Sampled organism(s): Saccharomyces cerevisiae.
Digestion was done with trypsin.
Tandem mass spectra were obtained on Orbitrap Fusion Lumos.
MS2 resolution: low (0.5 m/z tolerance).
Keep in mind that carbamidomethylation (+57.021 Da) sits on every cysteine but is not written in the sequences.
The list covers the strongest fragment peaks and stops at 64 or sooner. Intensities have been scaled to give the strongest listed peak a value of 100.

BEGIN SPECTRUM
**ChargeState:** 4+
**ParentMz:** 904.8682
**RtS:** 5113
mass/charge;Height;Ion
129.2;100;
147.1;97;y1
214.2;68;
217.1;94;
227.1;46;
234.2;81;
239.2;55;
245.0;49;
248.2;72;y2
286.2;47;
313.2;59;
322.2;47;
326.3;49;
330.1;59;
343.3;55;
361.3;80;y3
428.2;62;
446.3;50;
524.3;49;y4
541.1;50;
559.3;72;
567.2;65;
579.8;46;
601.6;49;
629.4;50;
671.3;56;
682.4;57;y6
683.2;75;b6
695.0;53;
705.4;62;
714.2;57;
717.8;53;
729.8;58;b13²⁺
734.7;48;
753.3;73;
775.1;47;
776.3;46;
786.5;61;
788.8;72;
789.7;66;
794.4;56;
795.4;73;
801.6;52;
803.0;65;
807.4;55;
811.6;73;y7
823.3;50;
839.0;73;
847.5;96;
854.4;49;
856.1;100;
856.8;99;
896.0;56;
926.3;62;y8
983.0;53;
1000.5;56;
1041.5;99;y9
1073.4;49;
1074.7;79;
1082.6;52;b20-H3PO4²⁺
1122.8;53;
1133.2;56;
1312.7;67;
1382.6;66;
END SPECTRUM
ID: KRGSSS(+79.97)FGNDDINNNDDDDDANEDDESAYLTK - 35% / KRGSS(+79.97)SFGNDDINNNDDDDDANEDDESAYLTK - 30% / KRGS(+79.97)SSFGNDDINNNDDDDDANEDDESAYLTK - 30%
The site of the modification is ambiguous.
Source protein: SIT4-associating protein SAP155 (SAP155, P43612)
Position in protein: 250-281